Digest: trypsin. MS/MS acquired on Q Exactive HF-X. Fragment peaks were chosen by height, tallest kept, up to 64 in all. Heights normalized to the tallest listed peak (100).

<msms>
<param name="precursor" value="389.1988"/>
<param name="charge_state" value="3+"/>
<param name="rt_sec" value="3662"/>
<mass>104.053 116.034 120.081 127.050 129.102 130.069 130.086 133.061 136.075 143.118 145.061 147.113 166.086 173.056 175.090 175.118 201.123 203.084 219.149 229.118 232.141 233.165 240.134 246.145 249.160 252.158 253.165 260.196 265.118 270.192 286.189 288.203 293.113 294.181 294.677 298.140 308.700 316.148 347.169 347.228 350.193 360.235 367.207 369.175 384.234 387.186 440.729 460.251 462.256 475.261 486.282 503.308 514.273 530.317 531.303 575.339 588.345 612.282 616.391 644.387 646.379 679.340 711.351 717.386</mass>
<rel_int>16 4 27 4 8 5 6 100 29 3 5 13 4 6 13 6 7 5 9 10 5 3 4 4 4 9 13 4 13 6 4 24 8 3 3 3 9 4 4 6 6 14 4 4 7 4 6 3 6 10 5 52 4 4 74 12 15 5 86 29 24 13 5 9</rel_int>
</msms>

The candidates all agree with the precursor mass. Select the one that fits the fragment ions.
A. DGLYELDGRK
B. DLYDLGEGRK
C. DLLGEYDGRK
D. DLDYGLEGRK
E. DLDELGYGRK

Option A.

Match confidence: 99%
Assignments:
129.102,y1-H2O+
130.086,y1-NH3+
136.075,immonium Y
145.061,a2+
147.113,y1+
173.056,b2+
286.189,y2-NH3+
294.677,y5++
350.193,y6-H2O++
360.235,y3+
440.729,y7++
475.261,y4+
588.345,y5+
717.386,y6+